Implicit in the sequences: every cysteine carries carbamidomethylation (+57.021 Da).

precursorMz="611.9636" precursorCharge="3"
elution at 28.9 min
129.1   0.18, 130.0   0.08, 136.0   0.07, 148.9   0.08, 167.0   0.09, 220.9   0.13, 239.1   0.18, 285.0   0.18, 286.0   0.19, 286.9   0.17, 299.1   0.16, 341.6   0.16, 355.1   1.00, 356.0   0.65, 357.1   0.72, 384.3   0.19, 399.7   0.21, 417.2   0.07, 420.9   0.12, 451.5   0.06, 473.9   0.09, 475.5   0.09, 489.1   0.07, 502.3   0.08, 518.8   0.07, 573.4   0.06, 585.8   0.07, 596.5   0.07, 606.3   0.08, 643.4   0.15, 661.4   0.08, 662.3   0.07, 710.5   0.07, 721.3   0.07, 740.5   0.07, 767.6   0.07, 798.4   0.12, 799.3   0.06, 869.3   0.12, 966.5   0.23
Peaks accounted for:
| m/z | ion |
|---|---|
| 661.4 | y(5) |
| 798.4 | y(6) |
| 399.7 | y(6) 2+ |
| 869.3 | y(7) |
| 966.5 | y(8) |
| 502.3 | b(4) |
| 573.4 | b(5) |
| 710.5 | b(6) |
| 767.6 | b(7) |
| 518.8 | b(10) 2+ |
| 355.1 | b(3)-H2O |
| 384.3 | y(3)-H2O or b(7) 2+ |
| 799.3 | y(6) isotope |
Likeliest peptide: SREEAHGTPAHQMNLR 99%
Elemental formula: C74H120N28O25S
Calculated mass: 1832.8700 Da
Error: -0.6 ppm
Share of listed intensity explained: 36%
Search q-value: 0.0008
From protein: Fermitin family homolog 2 (fermt2, F1Q8X5)
Location: 407-422
Neutral mass: 1832.869 Da

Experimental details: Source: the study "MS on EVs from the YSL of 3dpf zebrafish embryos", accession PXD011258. The sample was sourced from Danio rerio. The enzyme used for digestion was trypsin. Instrument: LTQ Orbitrap; fragmentation: HCD. Fragment masses are of low resolution, good to about 0.5 m/z.